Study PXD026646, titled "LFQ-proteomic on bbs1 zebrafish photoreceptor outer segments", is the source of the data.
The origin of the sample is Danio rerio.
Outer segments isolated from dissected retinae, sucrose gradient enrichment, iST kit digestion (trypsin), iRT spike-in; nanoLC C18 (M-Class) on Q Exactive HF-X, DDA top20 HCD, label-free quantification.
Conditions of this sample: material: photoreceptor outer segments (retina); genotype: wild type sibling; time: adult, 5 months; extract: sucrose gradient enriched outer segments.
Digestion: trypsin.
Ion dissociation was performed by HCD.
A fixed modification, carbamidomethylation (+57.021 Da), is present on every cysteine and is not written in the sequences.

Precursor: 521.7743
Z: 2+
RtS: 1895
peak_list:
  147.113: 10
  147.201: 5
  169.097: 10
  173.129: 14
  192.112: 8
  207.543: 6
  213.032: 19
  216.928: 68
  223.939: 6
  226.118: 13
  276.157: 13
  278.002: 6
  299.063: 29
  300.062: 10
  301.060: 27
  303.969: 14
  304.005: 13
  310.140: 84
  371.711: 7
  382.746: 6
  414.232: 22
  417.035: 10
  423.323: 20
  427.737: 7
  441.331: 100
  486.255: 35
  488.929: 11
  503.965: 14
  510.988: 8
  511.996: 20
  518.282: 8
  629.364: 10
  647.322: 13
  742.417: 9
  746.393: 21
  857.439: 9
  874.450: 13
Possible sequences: {"APQVELEEK": "almost certain, 99%"}
PTMs: none
Molecular formula: C45H75N11O17
Calculated mass: 1041.5342 Da
Bonds covered: 7 of 8
Source protein: Band 4.1-like protein 2 isoform X1 (wu:fi46h04, A0AC58I782)
Residues: 606-614
Taxon: Danio rerio
Order not fixed by the main ion series: L6-E7
Peak assignments: 147.113 is y1 | 276.157 is y2 | 518.282 is y4 | 647.322 is y5 | 746.393 is y6 | 874.450 is y7 | 486.255 is y8²⁺ | 169.097 is b2